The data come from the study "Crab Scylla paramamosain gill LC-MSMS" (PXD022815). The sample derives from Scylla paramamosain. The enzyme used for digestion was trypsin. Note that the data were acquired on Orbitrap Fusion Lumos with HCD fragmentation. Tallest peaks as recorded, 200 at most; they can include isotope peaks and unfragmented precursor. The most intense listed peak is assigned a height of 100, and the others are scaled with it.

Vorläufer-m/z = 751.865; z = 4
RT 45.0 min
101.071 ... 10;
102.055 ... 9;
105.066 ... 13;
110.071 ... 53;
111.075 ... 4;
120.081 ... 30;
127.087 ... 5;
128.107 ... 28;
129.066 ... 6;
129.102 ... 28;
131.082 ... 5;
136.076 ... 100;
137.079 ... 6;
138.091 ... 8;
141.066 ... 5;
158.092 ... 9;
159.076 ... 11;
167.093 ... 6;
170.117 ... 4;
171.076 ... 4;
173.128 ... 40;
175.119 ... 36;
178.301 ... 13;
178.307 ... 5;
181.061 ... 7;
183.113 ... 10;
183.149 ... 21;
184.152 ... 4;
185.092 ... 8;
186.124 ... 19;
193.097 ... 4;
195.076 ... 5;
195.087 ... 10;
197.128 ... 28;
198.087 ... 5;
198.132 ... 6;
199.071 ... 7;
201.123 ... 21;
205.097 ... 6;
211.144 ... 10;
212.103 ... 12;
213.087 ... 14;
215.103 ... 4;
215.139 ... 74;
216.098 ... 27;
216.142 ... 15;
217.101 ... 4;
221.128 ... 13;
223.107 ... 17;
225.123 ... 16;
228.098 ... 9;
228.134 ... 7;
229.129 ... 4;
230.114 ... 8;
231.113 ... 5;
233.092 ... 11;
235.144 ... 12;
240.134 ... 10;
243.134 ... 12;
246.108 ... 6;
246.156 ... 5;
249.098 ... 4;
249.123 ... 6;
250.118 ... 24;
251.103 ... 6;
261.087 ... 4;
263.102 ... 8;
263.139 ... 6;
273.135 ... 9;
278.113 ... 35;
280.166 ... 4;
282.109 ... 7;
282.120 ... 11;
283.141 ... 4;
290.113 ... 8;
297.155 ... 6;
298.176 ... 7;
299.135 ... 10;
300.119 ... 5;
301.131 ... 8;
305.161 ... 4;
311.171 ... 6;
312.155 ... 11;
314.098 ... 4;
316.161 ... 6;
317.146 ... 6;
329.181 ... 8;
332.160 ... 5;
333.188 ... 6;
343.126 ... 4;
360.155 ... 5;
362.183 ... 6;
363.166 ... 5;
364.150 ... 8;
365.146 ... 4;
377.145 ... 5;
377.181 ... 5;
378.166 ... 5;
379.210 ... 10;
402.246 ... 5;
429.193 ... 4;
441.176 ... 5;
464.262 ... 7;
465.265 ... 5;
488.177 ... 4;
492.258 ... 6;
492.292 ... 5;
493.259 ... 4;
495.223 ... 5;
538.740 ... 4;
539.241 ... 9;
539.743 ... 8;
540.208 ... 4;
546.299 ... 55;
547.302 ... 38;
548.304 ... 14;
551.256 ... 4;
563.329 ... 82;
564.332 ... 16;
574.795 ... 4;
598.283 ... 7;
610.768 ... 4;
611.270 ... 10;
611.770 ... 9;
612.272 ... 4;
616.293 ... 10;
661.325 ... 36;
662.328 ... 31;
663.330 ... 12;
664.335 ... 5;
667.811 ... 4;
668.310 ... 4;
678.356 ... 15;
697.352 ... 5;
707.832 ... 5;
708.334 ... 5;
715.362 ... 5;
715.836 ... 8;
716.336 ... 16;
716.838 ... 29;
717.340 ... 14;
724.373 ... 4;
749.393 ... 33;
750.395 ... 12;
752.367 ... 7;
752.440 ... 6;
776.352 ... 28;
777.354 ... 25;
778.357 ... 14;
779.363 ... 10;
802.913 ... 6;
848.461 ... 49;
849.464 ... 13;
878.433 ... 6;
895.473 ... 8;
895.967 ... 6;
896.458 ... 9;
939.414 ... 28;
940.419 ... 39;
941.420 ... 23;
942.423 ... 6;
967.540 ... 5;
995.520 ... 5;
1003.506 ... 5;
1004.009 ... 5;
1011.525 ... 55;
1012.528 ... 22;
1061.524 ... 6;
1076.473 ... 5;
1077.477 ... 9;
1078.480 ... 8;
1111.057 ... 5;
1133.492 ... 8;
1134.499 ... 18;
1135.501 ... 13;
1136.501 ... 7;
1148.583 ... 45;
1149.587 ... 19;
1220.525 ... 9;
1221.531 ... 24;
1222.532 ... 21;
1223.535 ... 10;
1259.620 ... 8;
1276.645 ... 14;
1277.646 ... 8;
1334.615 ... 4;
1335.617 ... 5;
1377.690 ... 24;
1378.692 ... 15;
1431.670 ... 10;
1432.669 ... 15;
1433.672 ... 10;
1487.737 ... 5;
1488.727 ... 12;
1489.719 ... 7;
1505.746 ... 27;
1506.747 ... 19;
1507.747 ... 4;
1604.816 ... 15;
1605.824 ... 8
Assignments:
175.119 → y1
379.210 → y3
492.292 → y4
563.329 → y5
678.356 → y6
749.393 → y7
848.461 → y8
1011.525 → y9
1148.583 → y10
574.795 → y10^2
1276.645 → y11
1377.690 → y12
1505.746 → y13
1604.816 → y14
802.913 → y14^2
895.473 → y16^2
1003.506 → y18^2
201.123 → b2
158.092 → y1-NH3
305.161 → y2-NH3
362.183 → y3-NH3
546.299 → y5-NH3
661.325 → y6-NH3
1259.620 → y11-NH3
1487.737 → y13-H2O
1488.727 → y13-NH3
183.113 → b2-H2O
240.134 → b3-H2O
173.128 → a2
131.082 → internal-TG-CO
141.066 → internal-TG-H2O
159.076 → internal-TG
186.124 → internal-GK
205.097 → internal-GF
212.103 → internal-QT-H2O
215.103 → internal-VD
223.107 → internal-SY-CO
228.098 → internal-TGS-H2O
228.134 → internal-VQ
230.114 → internal-QT
233.092 → internal-SY-H2O
235.144 → internal-YV-CO
246.108 → internal-TGS
250.118 → internal-YN-CO
251.103 → internal-SY
263.139 → internal-YV
273.135 → internal-HY-CO
278.113 → internal-YN
301.131 → internal-HY
311.171 → internal-VQT-H2O
329.181 → internal-VQT
365.146 → internal-SYN
377.181 → internal-NYV
378.166 → internal-YVD
441.176 → internal-YNY
101.071 → imm. Q
102.055 → imm. E
110.071 → imm. H
120.081 → imm. F
136.076 → imm. Y
111.075 → imm. H 13C
137.079 → imm. Y 13C
547.302 → y5-NH3 13C
548.304 → y5-NH3 13C2
564.332 → y5 13C
662.328 → y6-NH3 13C
663.330 → y6-NH3 13C2
664.335 → y6-NH3 13C3
750.395 → y7 13C
849.464 → y8 13C
895.967 → y16^2 13C
1004.009 → y18^2 13C
1012.528 → y9 13C
1149.587 → y10 13C
1277.646 → y11 13C
1378.692 → y12 13C
1489.719 → y13-NH3 13C
1506.747 → y13 13C
1507.747 → y13 13C2
1605.824 → y14 13C
Sequences that fit:
1. VTGSYNYVDSEGKVQTQHYVADALGFR, confident, 99%
Mods: none | Backbone bonds with an ion: 16 of 26
Likely interfering peptide: ELSQTFDPLSGHYDDGGVSAR, charge 3, m/z 751.01; its peaks: b2 243.134, y2 246.156, y3 333.188, y8 776.352, y9 939.414, y10 1076.473, y11 1133.492, y12 1220.525